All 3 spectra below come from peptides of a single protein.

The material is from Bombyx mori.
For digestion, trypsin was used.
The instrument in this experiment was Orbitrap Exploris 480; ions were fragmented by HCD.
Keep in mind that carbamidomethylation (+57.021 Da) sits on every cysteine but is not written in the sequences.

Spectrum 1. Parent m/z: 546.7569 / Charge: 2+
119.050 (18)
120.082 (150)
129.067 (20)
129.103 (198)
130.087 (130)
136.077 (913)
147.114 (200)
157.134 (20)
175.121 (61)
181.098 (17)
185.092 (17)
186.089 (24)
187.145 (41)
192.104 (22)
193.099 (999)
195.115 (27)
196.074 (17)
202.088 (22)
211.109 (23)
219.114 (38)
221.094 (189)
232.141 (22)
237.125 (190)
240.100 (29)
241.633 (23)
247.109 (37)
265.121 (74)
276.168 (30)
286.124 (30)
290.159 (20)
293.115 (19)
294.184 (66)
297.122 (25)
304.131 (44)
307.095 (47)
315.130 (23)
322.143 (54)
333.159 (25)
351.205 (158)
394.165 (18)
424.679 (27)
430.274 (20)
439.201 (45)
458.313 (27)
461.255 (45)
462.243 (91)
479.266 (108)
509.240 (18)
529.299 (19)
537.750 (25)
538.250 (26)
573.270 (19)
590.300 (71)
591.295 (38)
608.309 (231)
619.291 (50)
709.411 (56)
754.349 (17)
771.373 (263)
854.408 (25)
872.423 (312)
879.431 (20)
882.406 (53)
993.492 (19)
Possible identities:
#1 GYTYEQGFK (99%)
Peaks accounted for:
119.050 (18) <unassigned>
120.082 (150) <immonium F>
129.067 (20) <unassigned>
129.103 (198) <y1-H2O>
130.087 (130) <y1-NH3>
136.077 (913) <immonium Y>
147.114 (200) <y1>
157.134 (20) <unassigned>
175.121 (61) <unassigned>
181.098 (17) <unassigned>
185.092 (17) <unassigned>
186.089 (24) <internal QG>
187.145 (41) <unassigned>
192.104 (22) <unassigned>
193.099 (999) <a2>
195.115 (27) <unassigned>
196.074 (17) <unassigned>
202.088 (22) <unassigned>
211.109 (23) <unassigned>
219.114 (38) <unassigned>
221.094 (189) <b2>
232.141 (22) <unassigned>
237.125 (190) <internal YT-CO>
240.100 (29) <unassigned>
241.633 (23) <unassigned>
247.109 (37) <internal YT-H2O>
265.121 (74) <internal YT>
276.168 (30) <unassigned>
286.124 (30) <unassigned>
290.159 (20) <unassigned>
293.115 (19) <internal YE>
294.184 (66) <y2>
297.122 (25) <internal EQG-H2O>
304.131 (44) <b3-H2O>
307.095 (47) <unassigned>
315.130 (23) <internal EQG>
322.143 (54) <b3>
333.159 (25) <internal QGF>
351.205 (158) <y3>
394.165 (18) <internal TYE>
424.679 (27) <unassigned>
430.274 (20) <unassigned>
439.201 (45) <unassigned>
458.313 (27) <unassigned>
461.255 (45) <y4-H2O>
462.243 (91) <y4-NH3>
479.266 (108) <y4>
509.240 (18) <y8-H2O^2+>
529.299 (19) <unassigned>
537.750 (25) <precursor-H2O^2+>
538.250 (26) <precursor-NH3^2+>
573.270 (19) <unassigned>
590.300 (71) <y5-H2O>
591.295 (38) <unassigned>
608.309 (231) <y5>
619.291 (50) <unassigned>
709.411 (56) <unassigned>
754.349 (17) <y6-NH3>
771.373 (263) <y6>
854.408 (25) <y7-H2O>
872.423 (312) <y7>
879.431 (20) <unassigned>
882.406 (53) <unassigned>
993.492 (19) <unassigned>

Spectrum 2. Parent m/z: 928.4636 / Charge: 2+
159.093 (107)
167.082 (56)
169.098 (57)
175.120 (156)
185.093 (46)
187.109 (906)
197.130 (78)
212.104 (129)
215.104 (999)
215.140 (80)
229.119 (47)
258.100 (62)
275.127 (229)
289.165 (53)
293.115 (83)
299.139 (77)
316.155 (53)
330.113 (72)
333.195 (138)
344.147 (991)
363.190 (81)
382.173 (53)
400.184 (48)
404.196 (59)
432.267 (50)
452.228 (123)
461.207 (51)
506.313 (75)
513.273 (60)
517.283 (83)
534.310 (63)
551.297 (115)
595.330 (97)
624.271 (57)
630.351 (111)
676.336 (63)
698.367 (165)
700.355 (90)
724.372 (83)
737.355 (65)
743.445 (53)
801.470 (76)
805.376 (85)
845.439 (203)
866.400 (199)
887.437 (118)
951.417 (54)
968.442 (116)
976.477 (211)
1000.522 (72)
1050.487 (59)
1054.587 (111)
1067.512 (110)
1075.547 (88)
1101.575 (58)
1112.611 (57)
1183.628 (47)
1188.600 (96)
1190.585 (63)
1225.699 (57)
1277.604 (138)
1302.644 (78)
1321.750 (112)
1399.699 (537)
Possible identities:
#1 DVEIPNSTLYEYVWK (99%)
Peaks accounted for:
159.093 (107) <immonium W>
167.082 (56) <unassigned>
169.098 (57) <unassigned>
175.120 (156) <unassigned>
185.093 (46) <unassigned>
187.109 (906) <a2>
197.130 (78) <internal TL-H2O>
212.104 (129) <internal PN>
215.104 (999) <b2>
215.140 (80) <internal TL>
229.119 (47) <internal VE>
258.100 (62) <unassigned>
275.127 (229) <unassigned>
289.165 (53) <unassigned>
293.115 (83) <internal YE>
299.139 (77) <internal PNS>
316.155 (53) <a3>
330.113 (72) <unassigned>
333.195 (138) <y2>
344.147 (991) <b3>
363.190 (81) <unassigned>
382.173 (53) <unassigned>
400.184 (48) <internal PNST>
404.196 (59) <unassigned>
432.267 (50) <y3>
452.228 (123) <unassigned>
461.207 (51) <unassigned>
506.313 (75) <unassigned>
513.273 (60) <internal PNSTL>
517.283 (83) <unassigned>
534.310 (63) <unassigned>
551.297 (115) <unassigned>
595.330 (97) <y4>
624.271 (57) <unassigned>
630.351 (111) <unassigned>
676.336 (63) <internal PNSTLY>
698.367 (165) <unassigned>
700.355 (90) <y11^2+>
724.372 (83) <y5>
737.355 (65) <b7-H2O>
743.445 (53) <unassigned>
801.470 (76) <unassigned>
805.376 (85) <unassigned>
845.439 (203) <unassigned>
866.400 (199) <unassigned>
887.437 (118) <y6>
951.417 (54) <unassigned>
968.442 (116) <unassigned>
976.477 (211) <unassigned>
1000.522 (72) <y7>
1050.487 (59) <unassigned>
1054.587 (111) <unassigned>
1067.512 (110) <unassigned>
1075.547 (88) <unassigned>
1101.575 (58) <y8>
1112.611 (57) <unassigned>
1183.628 (47) <unassigned>
1188.600 (96) <y9>
1190.585 (63) <unassigned>
1225.699 (57) <unassigned>
1277.604 (138) <unassigned>
1302.644 (78) <y10>
1321.750 (112) <unassigned>
1399.699 (537) <y11>

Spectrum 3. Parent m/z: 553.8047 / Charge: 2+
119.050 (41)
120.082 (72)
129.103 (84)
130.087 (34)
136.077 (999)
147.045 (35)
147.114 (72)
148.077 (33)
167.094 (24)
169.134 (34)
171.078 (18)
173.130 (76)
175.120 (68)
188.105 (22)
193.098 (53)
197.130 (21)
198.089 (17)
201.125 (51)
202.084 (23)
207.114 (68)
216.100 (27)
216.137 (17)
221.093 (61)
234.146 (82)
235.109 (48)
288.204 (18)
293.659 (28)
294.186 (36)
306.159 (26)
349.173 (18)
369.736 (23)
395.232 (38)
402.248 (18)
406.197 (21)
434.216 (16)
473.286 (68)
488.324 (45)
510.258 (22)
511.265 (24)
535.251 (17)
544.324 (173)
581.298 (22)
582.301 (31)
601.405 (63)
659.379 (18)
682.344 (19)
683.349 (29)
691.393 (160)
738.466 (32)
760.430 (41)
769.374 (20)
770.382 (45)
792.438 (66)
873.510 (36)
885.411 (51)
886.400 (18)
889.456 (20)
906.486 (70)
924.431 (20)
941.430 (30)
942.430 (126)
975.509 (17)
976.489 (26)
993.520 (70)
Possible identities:
#1 LSNTFAANLR (99%)
Peaks accounted for:
119.050 (41) <unassigned>
120.082 (72) <immonium F>
129.103 (84) <unassigned>
130.087 (34) <unassigned>
136.077 (999) <unassigned>
147.045 (35) <unassigned>
147.114 (72) <unassigned>
148.077 (33) <unassigned>
167.094 (24) <unassigned>
169.134 (34) <unassigned>
171.078 (18) <unassigned>
173.130 (76) <a2>
175.120 (68) <y1>
188.105 (22) <unassigned>
193.098 (53) <unassigned>
197.130 (21) <unassigned>
198.089 (17) <unassigned>
201.125 (51) <b2>
202.084 (23) <unassigned>
207.114 (68) <unassigned>
216.100 (27) <unassigned>
216.137 (17) <unassigned>
221.093 (61) <unassigned>
234.146 (82) <unassigned>
235.109 (48) <unassigned>
288.204 (18) <y2>
293.659 (28) <unassigned>
294.186 (36) <unassigned>
306.159 (26) <unassigned>
349.173 (18) <unassigned>
369.736 (23) <unassigned>
395.232 (38) <unassigned>
402.248 (18) <y3>
406.197 (21) <unassigned>
434.216 (16) <unassigned>
473.286 (68) <y4>
488.324 (45) <unassigned>
510.258 (22) <unassigned>
511.265 (24) <unassigned>
535.251 (17) <unassigned>
544.324 (173) <y5>
581.298 (22) <unassigned>
582.301 (31) <unassigned>
601.405 (63) <unassigned>
659.379 (18) <unassigned>
682.344 (19) <unassigned>
683.349 (29) <unassigned>
691.393 (160) <y6>
738.466 (32) <unassigned>
760.430 (41) <unassigned>
769.374 (20) <unassigned>
770.382 (45) <unassigned>
792.438 (66) <y7>
873.510 (36) <unassigned>
885.411 (51) <unassigned>
886.400 (18) <unassigned>
889.456 (20) <y8-NH3>
906.486 (70) <y8>
924.431 (20) <unassigned>
941.430 (30) <unassigned>
942.430 (126) <unassigned>
975.509 (17) <y9-H2O>
976.489 (26) <y9-NH3>
993.520 (70) <y9>

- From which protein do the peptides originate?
  Luciferin 4-monooxygenase (101747041, A0A8R1WI92).

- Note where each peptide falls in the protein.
  DVEIPNSTLYEYVWK (35-49), GYTYEQGFK (68-76), LSNTFAANLR (77-86).

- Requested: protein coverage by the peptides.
  The coverage comes to 34 of 563 residues, or 6%.